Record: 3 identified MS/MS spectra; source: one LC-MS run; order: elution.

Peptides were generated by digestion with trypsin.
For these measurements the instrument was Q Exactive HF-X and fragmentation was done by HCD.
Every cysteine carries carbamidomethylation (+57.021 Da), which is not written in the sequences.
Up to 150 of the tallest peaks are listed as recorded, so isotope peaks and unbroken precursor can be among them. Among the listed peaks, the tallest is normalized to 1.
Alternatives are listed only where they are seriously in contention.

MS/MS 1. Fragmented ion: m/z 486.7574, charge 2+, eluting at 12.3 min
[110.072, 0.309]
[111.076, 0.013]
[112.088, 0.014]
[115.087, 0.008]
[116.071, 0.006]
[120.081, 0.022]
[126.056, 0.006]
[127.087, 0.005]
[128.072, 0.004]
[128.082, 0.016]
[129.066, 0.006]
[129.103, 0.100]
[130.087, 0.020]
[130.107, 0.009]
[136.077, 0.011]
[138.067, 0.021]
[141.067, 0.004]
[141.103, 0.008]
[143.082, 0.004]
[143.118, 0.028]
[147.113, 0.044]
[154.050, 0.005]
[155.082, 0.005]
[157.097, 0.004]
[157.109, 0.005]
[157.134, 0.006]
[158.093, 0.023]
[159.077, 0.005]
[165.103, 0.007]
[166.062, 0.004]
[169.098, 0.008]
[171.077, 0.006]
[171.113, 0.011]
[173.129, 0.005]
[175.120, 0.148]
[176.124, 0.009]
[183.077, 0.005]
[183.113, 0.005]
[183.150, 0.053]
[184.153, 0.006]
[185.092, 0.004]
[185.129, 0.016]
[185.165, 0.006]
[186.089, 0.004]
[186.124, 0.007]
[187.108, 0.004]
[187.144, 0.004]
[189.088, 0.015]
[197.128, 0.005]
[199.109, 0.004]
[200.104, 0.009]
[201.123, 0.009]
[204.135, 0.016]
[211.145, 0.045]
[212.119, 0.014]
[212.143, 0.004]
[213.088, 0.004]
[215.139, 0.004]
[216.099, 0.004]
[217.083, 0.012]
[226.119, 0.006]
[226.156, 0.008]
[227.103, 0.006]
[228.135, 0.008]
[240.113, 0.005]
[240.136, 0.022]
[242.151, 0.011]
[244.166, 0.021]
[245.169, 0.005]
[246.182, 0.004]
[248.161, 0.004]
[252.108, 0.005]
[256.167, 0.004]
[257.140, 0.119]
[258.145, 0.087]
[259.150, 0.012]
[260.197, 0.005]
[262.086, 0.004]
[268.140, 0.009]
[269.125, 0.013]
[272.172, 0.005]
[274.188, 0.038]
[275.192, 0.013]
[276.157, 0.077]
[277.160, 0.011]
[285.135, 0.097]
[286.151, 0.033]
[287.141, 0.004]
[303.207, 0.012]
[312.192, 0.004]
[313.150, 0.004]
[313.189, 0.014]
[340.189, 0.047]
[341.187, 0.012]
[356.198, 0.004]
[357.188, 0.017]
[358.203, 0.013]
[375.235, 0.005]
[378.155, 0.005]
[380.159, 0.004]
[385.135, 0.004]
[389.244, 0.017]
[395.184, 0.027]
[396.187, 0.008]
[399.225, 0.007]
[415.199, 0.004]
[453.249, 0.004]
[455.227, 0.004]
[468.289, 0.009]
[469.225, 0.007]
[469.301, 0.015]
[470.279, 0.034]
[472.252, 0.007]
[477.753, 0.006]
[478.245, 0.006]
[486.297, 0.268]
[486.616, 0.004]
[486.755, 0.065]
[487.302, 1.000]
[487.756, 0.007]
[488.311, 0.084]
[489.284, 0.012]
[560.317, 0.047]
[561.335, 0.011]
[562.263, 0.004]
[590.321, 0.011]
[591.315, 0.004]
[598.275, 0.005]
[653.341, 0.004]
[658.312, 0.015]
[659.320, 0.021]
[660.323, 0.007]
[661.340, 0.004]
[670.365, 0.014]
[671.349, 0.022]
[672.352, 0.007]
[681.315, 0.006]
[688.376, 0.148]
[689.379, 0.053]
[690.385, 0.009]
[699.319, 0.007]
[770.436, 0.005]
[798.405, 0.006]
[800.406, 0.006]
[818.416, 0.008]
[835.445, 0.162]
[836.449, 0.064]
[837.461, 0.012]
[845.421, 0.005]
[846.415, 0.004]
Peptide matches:
- HFQANTVR - very strong
Assignments: Imm-H = 110.072 | Imm-H isotope = 111.076 | Imm-R-NH3 = 112.088 | Imm-F = 120.081 | y1-H2O = 157.109 | y1-NH3 = 158.093 | TV-CO internal = 173.129 | y1 = 175.120 | y1 isotope = 176.124 | TV-H2O internal = 183.113 | AN internal = 186.089 | QA internal = 200.104 | TV internal = 201.123 | NT internal = 216.099 | a2 = 257.140 | y2 = 274.188 | y2 isotope = 275.192 | b2 = 285.135 | y3 = 375.235 | b3-H2O = 395.184 | b3-H2O isotope = 396.187 | y4-NH3 = 472.252 | p-H2O 2+ = 477.753 | p-NH3 2+ = 478.245 | p 2+ = 486.755 | y4 = 489.284 | y5 = 560.317 | b5 = 598.275 | y6-H2O = 670.365 | y6-NH3 = 671.349 | y6-NH3 isotope = 672.352 | b6-H2O = 681.315 | y6 = 688.376 | y6 isotope = 689.379 | y6 2nd isotope = 690.385 | b6 = 699.319 | y7-NH3 = 818.416 | y7 = 835.445 | y7 isotope = 836.449

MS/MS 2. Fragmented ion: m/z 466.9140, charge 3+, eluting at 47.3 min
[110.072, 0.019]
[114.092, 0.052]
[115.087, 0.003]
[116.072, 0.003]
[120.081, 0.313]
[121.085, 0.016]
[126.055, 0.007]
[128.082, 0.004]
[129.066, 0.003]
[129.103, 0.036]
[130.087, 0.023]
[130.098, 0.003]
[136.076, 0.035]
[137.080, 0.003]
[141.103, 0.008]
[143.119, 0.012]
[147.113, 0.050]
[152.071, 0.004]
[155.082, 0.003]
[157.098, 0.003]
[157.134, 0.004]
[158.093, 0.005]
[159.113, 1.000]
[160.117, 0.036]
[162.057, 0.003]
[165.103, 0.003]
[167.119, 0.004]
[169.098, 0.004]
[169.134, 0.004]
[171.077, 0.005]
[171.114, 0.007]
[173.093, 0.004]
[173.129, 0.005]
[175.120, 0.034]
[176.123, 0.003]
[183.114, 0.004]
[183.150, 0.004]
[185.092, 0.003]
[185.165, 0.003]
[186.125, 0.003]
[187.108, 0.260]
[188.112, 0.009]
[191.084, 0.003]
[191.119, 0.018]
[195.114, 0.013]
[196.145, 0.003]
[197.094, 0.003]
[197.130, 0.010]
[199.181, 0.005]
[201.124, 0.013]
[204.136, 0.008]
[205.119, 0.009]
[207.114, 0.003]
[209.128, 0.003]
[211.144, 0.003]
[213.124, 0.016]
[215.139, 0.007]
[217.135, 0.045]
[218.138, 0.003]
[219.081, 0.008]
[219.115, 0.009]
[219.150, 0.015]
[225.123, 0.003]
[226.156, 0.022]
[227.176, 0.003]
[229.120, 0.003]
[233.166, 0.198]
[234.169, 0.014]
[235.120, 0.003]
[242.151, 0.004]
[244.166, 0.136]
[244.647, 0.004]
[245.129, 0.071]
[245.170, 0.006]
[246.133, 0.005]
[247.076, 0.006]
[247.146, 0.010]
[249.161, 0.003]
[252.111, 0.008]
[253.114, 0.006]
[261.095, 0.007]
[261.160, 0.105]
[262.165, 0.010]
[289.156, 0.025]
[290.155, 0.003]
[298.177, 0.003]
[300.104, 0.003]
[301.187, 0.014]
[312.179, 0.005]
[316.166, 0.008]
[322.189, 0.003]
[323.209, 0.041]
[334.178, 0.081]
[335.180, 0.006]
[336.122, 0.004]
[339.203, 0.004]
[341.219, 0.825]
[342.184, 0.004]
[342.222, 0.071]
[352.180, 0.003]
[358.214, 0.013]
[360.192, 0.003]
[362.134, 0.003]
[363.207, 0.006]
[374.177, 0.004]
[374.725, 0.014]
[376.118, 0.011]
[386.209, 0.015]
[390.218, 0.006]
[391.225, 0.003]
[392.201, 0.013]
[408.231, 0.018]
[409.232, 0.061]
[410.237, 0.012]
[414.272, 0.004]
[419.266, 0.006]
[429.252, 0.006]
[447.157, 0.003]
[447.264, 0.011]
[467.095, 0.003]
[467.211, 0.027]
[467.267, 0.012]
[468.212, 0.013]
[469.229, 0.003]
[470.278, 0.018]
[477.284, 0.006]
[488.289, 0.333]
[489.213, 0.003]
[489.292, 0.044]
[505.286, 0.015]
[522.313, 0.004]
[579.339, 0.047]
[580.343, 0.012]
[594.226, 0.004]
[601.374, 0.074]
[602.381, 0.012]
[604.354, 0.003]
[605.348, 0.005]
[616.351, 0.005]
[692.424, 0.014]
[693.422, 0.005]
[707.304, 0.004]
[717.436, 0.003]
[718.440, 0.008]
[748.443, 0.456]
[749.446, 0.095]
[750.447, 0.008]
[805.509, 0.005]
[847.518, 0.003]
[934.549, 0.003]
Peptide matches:
- FADMELIGIPHR - strong
Assignments: Imm-H = 110.072 | Imm-F = 120.081 | Imm-F isotope = 121.085 | y1-NH3 = 158.093 | y1 = 175.120 | y1 isotope = 176.123 | a2 = 191.119 | y3 2+ = 205.119 | b2 = 219.115 | y2 = 312.179 | y3-NH3 = 392.201 | y3 = 409.232 | y3 isotope = 410.237 | y4-NH3 = 505.286 | y4 = 522.313 | y5 = 579.339 | y5 isotope = 580.343 | b5 = 594.226 | y6 = 692.424 | y6 isotope = 693.422 | b6 = 707.304 | y7 = 805.509 | y8 = 934.549

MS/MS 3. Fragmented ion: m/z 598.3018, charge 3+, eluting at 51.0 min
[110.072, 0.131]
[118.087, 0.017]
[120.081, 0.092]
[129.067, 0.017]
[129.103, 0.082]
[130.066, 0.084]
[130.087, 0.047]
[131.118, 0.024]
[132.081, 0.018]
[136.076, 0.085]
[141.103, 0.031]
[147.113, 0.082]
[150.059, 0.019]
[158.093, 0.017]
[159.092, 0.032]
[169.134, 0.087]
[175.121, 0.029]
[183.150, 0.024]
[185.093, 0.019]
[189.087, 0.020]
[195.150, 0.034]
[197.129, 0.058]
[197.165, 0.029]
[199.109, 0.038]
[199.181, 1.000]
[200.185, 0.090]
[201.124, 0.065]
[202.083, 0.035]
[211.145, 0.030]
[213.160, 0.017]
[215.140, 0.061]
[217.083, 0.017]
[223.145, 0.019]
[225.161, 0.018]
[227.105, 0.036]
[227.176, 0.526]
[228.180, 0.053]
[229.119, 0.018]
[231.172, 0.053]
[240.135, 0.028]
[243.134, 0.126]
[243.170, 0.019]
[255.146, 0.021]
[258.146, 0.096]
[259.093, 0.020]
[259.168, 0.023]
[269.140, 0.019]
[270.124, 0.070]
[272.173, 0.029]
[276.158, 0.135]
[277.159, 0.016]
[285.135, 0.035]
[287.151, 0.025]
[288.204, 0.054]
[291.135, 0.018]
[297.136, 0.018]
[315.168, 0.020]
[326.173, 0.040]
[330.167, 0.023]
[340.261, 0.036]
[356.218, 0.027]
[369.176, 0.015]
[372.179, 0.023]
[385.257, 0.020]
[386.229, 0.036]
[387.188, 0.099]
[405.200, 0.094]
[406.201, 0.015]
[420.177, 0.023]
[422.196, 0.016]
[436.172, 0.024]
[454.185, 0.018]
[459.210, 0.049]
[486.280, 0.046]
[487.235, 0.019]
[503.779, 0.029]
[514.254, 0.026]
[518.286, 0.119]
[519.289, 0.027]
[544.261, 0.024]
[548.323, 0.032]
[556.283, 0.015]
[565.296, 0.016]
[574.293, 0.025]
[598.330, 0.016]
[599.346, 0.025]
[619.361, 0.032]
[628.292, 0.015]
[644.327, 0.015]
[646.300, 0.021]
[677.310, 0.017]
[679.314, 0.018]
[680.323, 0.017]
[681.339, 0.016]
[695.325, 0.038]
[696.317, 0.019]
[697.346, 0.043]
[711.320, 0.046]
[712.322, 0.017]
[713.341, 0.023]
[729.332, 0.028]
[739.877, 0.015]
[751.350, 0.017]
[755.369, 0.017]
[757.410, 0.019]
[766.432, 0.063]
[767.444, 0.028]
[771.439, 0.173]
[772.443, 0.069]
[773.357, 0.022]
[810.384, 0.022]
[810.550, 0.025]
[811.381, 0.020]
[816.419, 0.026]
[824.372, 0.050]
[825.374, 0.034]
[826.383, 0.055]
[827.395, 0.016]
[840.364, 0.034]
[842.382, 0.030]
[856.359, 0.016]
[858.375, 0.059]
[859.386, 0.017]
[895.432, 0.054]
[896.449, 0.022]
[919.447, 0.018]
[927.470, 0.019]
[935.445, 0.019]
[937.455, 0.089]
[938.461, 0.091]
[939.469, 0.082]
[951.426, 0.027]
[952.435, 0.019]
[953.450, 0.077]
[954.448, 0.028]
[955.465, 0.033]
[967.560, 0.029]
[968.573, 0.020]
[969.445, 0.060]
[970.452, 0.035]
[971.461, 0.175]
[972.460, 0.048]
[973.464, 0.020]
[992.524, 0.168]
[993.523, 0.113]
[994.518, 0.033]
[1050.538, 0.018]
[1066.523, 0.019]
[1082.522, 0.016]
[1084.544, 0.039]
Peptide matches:
- QWTTFHPEFAYLPR - strong
Assignments: Imm-H = 110.072 | Imm-F = 120.081 | Imm-Y = 136.076 | y1-NH3 = 158.093 | Imm-W = 159.092 | y1 = 175.121 | y2-NH3 = 255.146 | y2 = 272.173 | a2 = 287.151 | b2-H2O = 297.136 | y3 = 385.257 | y4 = 548.323 | y9-H2O 2+ = 556.283 | y9 2+ = 565.296 | y5 = 619.361 | b5-H2O = 646.300 | b11-NH3 2+ = 696.317 | y12 2+ = 739.877 | y6 = 766.432 | y8 = 992.524 | y8 isotope = 993.523 | y8 2nd isotope = 994.518